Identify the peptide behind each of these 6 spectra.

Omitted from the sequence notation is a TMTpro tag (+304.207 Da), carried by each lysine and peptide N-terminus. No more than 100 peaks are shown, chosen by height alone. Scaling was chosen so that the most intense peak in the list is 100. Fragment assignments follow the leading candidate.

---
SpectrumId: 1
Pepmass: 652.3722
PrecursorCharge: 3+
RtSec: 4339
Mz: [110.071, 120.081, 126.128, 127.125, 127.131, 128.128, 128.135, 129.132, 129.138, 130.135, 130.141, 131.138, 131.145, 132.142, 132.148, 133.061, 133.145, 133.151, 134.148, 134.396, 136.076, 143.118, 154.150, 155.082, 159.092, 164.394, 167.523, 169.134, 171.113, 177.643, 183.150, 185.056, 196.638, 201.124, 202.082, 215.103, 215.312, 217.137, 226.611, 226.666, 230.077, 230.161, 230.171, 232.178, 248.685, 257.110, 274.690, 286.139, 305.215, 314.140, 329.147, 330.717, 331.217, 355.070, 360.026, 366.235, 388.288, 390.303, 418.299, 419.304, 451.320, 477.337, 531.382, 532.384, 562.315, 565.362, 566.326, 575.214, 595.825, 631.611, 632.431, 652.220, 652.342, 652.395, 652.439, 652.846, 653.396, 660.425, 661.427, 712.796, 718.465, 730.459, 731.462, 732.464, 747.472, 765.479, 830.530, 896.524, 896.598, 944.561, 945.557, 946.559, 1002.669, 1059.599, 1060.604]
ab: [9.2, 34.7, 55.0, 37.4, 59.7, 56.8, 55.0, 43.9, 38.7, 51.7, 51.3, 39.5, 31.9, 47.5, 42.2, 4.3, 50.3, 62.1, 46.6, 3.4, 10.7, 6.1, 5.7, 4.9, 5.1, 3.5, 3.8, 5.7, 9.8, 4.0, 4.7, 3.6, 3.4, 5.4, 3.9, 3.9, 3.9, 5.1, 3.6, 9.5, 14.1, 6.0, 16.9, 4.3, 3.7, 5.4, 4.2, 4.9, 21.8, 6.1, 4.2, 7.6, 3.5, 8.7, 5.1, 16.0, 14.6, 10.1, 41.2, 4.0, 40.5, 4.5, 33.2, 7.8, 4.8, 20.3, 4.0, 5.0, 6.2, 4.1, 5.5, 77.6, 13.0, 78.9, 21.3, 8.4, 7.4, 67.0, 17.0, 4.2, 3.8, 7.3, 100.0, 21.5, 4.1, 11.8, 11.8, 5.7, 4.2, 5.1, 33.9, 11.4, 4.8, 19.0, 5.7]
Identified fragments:
| m/z | ion |
|---|---|
| 451.320 | y1 +K |
| 565.362 | y2 +N |
| 765.479 | y4 +LS |
| 896.524 | y5 +M |
| 418.299 | b1 +L |
| 531.382 | b2 +I |
| 660.425 | b3 +E |
| 731.462 | b4 +A |
| 830.530 | b5 +V |
| 945.557 | b6 +D |
| 1059.599 | b7 +N |
| 747.472 | y4-H2O |
| 390.303 | a1 |
| 632.431 | a3 |
| 143.118 | int. AV-CO |
| 171.113 | int. AV |
| 201.124 | int. LS |
| 202.082 | int. SN |
| 215.103 | int. VD |
| 230.077 | int. DN |
| 286.139 | int. AVD |
| 329.147 | int. VDN |
| 305.215 | whole tag |
| 126.128 | reporter ion |
| 127.125 | reporter ion |
| 127.131 | reporter ion |
| 128.128 | reporter ion |
| 128.135 | reporter ion |
| 129.132 | reporter ion |
| 129.138 | reporter ion |
| 130.135 | reporter ion |
| 130.141 | reporter ion |
| 131.138 | reporter ion |
| 131.145 | reporter ion |
| 132.142 | reporter ion |
| 132.148 | reporter ion |
| 133.145 | reporter ion |
| 133.151 | reporter ion |
| 134.148 | reporter ion |
| 419.304 | b1 isotope |
| 532.384 | b2 isotope |
| 661.427 | b3 isotope |
| 732.464 | b4 isotope |
| 946.559 | b6 isotope |
| 1060.604 | b7 isotope |
Peptide call: LIEAVDNMLSNK
Estimated confidence: high
Not ruled out: none found

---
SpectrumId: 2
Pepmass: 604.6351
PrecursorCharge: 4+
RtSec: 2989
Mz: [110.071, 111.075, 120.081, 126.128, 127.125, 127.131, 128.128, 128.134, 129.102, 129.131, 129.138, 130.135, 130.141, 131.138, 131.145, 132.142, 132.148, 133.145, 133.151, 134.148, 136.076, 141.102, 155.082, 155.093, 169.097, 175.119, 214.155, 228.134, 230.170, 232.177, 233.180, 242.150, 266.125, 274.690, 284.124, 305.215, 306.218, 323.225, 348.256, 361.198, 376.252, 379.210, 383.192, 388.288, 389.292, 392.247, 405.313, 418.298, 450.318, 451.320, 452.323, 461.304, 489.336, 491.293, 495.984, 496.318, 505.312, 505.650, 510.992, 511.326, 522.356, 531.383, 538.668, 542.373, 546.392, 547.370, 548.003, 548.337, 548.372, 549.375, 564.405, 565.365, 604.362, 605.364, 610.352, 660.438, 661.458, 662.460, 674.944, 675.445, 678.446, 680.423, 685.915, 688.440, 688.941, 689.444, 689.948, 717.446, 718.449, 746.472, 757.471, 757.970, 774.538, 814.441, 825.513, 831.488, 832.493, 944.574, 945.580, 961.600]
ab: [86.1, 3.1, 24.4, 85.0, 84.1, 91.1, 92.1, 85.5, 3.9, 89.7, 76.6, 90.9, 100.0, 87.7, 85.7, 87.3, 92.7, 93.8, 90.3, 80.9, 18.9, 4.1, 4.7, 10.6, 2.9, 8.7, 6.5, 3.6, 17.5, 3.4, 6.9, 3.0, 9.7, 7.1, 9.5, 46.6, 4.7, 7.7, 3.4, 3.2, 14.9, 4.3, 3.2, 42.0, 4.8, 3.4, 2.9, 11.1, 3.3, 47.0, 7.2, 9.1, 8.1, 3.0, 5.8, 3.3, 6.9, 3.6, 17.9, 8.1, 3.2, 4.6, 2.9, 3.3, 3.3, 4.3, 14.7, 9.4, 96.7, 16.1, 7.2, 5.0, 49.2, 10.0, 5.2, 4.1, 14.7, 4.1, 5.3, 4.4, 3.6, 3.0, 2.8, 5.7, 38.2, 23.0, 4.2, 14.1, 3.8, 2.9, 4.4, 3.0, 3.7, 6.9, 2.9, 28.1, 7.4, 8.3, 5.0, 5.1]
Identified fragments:
| m/z | ion |
|---|---|
| 451.320 | y1 +K |
| 548.372 | y2 +P |
| 274.690 | y2^2 |
| 661.458 | y3 +L |
| 774.538 | y4 +I |
| 376.252 | b1 +A |
| 489.336 | b2 +L |
| 717.446 | b4 +DL |
| 831.488 | b5 +N |
| 944.574 | b6 +L |
| 688.941 | b7^2 +K |
| 757.471 | b8^2 +H |
| 505.312 | b8^3 |
| 548.003 | b9^3 +Q |
| 680.423 | b7-NH3^2 |
| 348.256 | a1 |
| 214.155 | int. QI-CO |
| 228.134 | int. LN |
| 242.150 | int. QI |
| 266.125 | int. HQ |
| 379.210 | int. HQI |
| 546.392 | int. LK |
| 660.438 | int. NLK |
| 110.071 | Imm-H |
| 305.215 | whole tag |
| 126.128 | reporter ion |
| 127.125 | reporter ion |
| 127.131 | reporter ion |
| 128.128 | reporter ion |
| 128.134 | reporter ion |
| 129.131 | reporter ion |
| 129.138 | reporter ion |
| 130.135 | reporter ion |
| 130.141 | reporter ion |
| 131.138 | reporter ion |
| 131.145 | reporter ion |
| 132.142 | reporter ion |
| 132.148 | reporter ion |
| 133.145 | reporter ion |
| 133.151 | reporter ion |
| 134.148 | reporter ion |
| 111.075 | Imm-H isotope |
| 306.218 | whole tag isotope |
| 452.323 | y1 isotope |
| 505.650 | b8^3 isotope |
| 548.337 | b9^3 isotope |
| 549.375 | y2 isotope |
| 662.460 | y3 isotope |
| 689.444 | b7^2 isotope |
| 689.948 | b7^2 2nd isotope |
| 718.449 | b4 isotope |
| 757.970 | b8^2 isotope |
| 832.493 | b5 isotope |
| 945.580 | b6 isotope |
Peptide call: ALDLNLKHQILPK
Estimated confidence: high
Not ruled out: none found

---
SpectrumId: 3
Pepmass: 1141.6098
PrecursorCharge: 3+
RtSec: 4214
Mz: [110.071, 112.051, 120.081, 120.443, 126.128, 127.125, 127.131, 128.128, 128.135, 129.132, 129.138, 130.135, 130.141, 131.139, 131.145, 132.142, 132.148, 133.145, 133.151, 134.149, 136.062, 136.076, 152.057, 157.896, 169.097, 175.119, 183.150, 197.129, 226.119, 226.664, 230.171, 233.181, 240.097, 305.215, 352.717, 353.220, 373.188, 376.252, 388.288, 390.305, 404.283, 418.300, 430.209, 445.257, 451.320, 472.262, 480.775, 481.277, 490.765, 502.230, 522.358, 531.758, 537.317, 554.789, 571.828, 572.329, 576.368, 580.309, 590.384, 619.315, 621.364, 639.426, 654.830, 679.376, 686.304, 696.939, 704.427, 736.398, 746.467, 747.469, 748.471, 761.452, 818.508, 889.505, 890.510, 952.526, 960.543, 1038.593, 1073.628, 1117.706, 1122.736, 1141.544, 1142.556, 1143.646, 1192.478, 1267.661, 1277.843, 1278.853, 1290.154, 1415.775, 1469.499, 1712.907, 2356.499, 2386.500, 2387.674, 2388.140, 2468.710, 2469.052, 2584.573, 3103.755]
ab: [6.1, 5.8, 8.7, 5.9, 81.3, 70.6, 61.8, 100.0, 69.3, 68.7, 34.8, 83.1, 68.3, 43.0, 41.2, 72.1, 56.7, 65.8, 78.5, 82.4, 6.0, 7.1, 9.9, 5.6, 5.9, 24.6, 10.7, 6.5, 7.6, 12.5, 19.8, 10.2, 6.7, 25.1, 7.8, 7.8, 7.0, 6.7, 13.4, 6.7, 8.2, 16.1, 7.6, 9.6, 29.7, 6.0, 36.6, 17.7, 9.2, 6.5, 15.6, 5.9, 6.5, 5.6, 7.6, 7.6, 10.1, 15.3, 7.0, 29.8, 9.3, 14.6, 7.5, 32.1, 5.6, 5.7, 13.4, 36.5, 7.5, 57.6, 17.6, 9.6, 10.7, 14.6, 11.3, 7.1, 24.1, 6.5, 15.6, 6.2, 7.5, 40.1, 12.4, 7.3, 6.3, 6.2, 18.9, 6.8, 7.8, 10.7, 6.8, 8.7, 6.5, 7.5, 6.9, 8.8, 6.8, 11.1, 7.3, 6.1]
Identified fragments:
| m/z | ion |
|---|---|
| 451.320 | y1 +K |
| 522.358 | y2 +A |
| 747.469 | y4 +PQ |
| 818.508 | y5 +A |
| 1415.775 | y10 |
| 1267.661 | y22^2 |
| 418.300 | b1 +L |
| 576.368 | b3 +SA |
| 704.427 | b4 +Q |
| 761.452 | b5 +G |
| 889.505 | b6 +Q |
| 960.543 | b7 +A |
| 1073.628 | b8 +I |
| 1143.646 | b9-NH3 |
| 390.305 | a1 |
| 305.215 | whole tag |
| 126.128 | reporter ion |
| 127.125 | reporter ion |
| 127.131 | reporter ion |
| 128.128 | reporter ion |
| 128.135 | reporter ion |
| 129.132 | reporter ion |
| 129.138 | reporter ion |
| 130.135 | reporter ion |
| 130.141 | reporter ion |
| 131.139 | reporter ion |
| 131.145 | reporter ion |
| 132.142 | reporter ion |
| 132.148 | reporter ion |
| 133.145 | reporter ion |
| 133.151 | reporter ion |
| 134.149 | reporter ion |
| 748.471 | y4 isotope |
| 890.510 | b6 isotope |
Peptide call: LSAQGQAISVVGSLSSMSPLEEEAPQAK
Estimated confidence: fairly high
Not ruled out: none found

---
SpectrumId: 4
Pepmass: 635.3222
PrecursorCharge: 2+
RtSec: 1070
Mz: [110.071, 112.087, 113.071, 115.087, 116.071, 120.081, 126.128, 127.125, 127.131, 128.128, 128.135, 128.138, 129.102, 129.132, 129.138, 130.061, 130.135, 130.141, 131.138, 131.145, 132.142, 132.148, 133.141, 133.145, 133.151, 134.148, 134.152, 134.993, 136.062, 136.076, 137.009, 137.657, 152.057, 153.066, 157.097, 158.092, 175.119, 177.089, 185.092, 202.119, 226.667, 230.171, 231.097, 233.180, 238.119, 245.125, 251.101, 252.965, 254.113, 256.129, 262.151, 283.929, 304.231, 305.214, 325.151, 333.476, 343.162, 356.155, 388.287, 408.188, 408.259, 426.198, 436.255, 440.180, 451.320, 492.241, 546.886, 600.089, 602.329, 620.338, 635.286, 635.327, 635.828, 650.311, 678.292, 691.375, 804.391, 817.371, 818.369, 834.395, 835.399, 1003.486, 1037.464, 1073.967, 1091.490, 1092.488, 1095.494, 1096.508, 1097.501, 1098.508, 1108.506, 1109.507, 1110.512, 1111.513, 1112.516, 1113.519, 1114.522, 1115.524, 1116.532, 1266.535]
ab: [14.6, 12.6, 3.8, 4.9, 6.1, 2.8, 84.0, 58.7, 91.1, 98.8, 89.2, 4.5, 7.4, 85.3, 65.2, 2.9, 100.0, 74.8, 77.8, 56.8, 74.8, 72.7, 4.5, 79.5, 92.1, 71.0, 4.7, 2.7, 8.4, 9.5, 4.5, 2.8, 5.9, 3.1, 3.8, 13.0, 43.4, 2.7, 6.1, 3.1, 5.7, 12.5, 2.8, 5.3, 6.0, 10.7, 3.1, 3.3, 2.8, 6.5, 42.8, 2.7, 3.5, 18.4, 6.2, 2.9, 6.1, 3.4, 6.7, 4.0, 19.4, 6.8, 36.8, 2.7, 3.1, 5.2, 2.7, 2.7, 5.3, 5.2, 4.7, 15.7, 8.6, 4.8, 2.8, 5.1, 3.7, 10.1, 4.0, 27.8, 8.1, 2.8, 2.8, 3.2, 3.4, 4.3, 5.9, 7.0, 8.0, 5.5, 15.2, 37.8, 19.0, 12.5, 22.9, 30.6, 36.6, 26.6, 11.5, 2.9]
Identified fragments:
| m/z | ion |
|---|---|
| 175.119 | y1 +R |
| 262.151 | y2 +S |
| 492.241 | y4 +TE |
| 650.311 | y6 +AS |
| 834.395 | y8 +PS |
| 436.255 | b1 +M |
| 620.338 | b3 +PS |
| 691.375 | b4 +A |
| 158.092 | y1-NH3 |
| 245.125 | y2-NH3 |
| 817.371 | y8-NH3 |
| 602.329 | b3-H2O |
| 408.259 | a1 |
| 635.327 | precursor^2 |
| 238.119 | int. PSA-H2O |
| 256.129 | int. PSA |
| 343.162 | int. PSAS |
| 112.087 | Imm-R-NH3 |
| 305.214 | whole tag |
| 126.128 | reporter ion |
| 127.125 | reporter ion |
| 127.131 | reporter ion |
| 128.128 | reporter ion |
| 128.135 | reporter ion |
| 128.138 | reporter ion |
| 129.132 | reporter ion |
| 129.138 | reporter ion |
| 130.135 | reporter ion |
| 130.141 | reporter ion |
| 131.138 | reporter ion |
| 131.145 | reporter ion |
| 132.142 | reporter ion |
| 132.148 | reporter ion |
| 133.141 | reporter ion |
| 133.145 | reporter ion |
| 133.151 | reporter ion |
| 134.148 | reporter ion |
| 134.152 | reporter ion |
| 635.828 | precursor^2 isotope |
| 818.369 | y8-NH3 isotope |
| 835.399 | y8 isotope |
Peptide call: MPSASTESR
Estimated confidence: high
Not ruled out: none found

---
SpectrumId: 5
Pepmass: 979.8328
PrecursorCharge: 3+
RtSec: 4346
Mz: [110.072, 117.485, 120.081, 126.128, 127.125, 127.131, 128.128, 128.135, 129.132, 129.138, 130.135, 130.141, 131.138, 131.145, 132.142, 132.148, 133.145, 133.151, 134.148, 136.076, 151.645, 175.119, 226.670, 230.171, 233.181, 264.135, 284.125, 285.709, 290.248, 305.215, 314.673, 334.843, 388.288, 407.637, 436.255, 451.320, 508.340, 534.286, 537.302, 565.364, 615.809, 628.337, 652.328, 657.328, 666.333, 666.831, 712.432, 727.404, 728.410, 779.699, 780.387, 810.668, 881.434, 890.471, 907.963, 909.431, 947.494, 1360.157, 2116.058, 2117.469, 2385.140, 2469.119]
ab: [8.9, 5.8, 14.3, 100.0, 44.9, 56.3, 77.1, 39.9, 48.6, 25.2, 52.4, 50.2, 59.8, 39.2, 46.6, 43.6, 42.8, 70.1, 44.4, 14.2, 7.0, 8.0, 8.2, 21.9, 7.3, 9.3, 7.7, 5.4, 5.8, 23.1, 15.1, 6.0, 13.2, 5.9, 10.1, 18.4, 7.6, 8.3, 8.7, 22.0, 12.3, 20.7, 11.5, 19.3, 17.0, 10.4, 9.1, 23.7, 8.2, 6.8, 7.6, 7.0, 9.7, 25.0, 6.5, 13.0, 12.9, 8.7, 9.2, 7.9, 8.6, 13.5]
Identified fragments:
| m/z | ion |
|---|---|
| 451.320 | y1 +K |
| 565.364 | y2 +N |
| 712.432 | y3 +F |
| 628.337 | b3 +HDA |
| 314.673 | b3^2 |
| 727.404 | b4 +V |
| 890.471 | b5 +Y |
| 947.494 | b6 +G |
| 615.809 | b9^2 +PAD |
| 666.333 | b10^2 +T |
| 657.328 | b10-H2O^2 |
| 284.125 | int. PAD |
| 110.072 | Imm-H |
| 120.081 | Imm-F |
| 136.076 | Imm-Y |
| 305.215 | whole tag |
| 126.128 | reporter ion |
| 127.125 | reporter ion |
| 127.131 | reporter ion |
| 128.128 | reporter ion |
| 128.135 | reporter ion |
| 129.132 | reporter ion |
| 129.138 | reporter ion |
| 130.135 | reporter ion |
| 130.141 | reporter ion |
| 131.138 | reporter ion |
| 131.145 | reporter ion |
| 132.142 | reporter ion |
| 132.148 | reporter ion |
| 133.145 | reporter ion |
| 133.151 | reporter ion |
| 134.148 | reporter ion |
| 666.831 | b10^2 isotope |
| 728.410 | b4 isotope |
Peptide call: HDAVYGPADTMVQYMELFNK
Estimated confidence: fairly high
Not ruled out: none found

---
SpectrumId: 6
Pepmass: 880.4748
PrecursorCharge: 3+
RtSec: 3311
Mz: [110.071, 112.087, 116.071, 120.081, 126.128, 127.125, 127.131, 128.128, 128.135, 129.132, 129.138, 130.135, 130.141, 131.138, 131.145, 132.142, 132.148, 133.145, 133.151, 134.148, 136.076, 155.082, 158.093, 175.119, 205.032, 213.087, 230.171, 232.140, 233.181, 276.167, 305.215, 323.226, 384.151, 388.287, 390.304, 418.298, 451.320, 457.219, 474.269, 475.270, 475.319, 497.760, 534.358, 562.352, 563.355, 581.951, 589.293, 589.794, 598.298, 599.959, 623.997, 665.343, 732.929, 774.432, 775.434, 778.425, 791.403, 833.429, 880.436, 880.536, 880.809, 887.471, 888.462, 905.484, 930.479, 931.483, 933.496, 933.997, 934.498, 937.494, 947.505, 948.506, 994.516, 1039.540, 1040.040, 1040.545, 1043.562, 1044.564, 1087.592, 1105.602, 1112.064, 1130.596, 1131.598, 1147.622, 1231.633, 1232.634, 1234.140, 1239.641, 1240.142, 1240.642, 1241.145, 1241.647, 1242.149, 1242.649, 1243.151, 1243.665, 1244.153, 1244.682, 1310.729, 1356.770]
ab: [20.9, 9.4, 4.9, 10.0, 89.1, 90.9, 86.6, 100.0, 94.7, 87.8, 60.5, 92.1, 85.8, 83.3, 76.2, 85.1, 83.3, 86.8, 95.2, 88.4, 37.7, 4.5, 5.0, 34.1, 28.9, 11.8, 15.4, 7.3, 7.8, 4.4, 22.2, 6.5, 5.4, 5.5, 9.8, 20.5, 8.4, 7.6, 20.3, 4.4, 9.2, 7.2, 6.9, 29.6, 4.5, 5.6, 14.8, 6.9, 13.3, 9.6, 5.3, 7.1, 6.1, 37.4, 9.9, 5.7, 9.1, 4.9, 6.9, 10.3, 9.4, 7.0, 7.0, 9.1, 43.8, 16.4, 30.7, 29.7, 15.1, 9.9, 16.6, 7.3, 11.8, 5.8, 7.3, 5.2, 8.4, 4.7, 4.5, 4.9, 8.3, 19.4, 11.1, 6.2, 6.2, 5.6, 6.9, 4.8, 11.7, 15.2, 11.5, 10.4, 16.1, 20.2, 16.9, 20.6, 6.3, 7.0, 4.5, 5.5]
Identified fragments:
| m/z | ion |
|---|---|
| 175.119 | y1 +R |
| 276.167 | y2 +T |
| 474.269 | y4 +PT |
| 947.505 | y8 |
| 1147.622 | y10 +SL |
| 933.496 | y17^2 |
| 1039.540 | y19^2 +PD |
| 418.298 | b1 +L |
| 475.319 | b2 +G |
| 562.352 | b3 +S |
| 774.432 | b5 +PD |
| 937.494 | b6 +Y |
| 994.516 | b7 +G |
| 158.093 | y1-NH3 |
| 833.429 | y7-NH3 |
| 930.479 | y8-NH3 |
| 1043.562 | y9-NH3 |
| 1130.596 | y10-NH3 |
| 1356.770 | y12-NH3 |
| 390.304 | a1 |
| 534.358 | a3 |
| 155.082 | int. PG |
| 213.087 | int. PD |
| 112.087 | Imm-R-NH3 |
| 136.076 | Imm-Y |
| 305.215 | whole tag |
| 126.128 | reporter ion |
| 127.125 | reporter ion |
| 127.131 | reporter ion |
| 128.128 | reporter ion |
| 128.135 | reporter ion |
| 129.132 | reporter ion |
| 129.138 | reporter ion |
| 130.135 | reporter ion |
| 130.141 | reporter ion |
| 131.138 | reporter ion |
| 131.145 | reporter ion |
| 132.142 | reporter ion |
| 132.148 | reporter ion |
| 133.145 | reporter ion |
| 133.151 | reporter ion |
| 134.148 | reporter ion |
| 475.270 | y4 isotope |
| 563.355 | b3 isotope |
| 775.434 | b5 isotope |
| 931.483 | y8-NH3 isotope |
| 933.997 | y17^2 isotope |
| 934.498 | y17^2 2nd isotope |
| 948.506 | y8 isotope |
| 1040.040 | y19^2 isotope |
| 1040.545 | y19^2 2nd isotope |
| 1044.564 | y9-NH3 isotope |
| 1131.598 | y10-NH3 isotope |
Peptide call: LGSPDYGNSALLSLPGYRPTTR
Estimated confidence: high
Not ruled out: none found

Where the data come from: The sample is from Homo sapiens. Recorded for this sample: strain: LNCaP; material: nuclear lysate. Proteolysis: trypsin. Run on Orbitrap Exploris 480, fragmented with HCD.